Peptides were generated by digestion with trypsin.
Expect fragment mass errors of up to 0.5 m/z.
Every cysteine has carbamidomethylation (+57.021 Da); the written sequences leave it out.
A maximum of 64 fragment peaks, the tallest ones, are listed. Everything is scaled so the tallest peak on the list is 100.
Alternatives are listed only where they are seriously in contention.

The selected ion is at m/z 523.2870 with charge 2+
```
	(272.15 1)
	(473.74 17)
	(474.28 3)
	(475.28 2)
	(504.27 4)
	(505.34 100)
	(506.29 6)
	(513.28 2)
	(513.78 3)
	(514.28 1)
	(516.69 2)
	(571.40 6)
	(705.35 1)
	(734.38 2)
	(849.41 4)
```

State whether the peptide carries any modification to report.
No.

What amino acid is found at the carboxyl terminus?
Arginine [R].

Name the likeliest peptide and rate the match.
VPDYPSLVR
Assignment confidence: almost certain

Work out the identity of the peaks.
- 473.74: y8++
- 474.28: y4
- 571.40: y5
- 734.38: y6
- 849.41: y7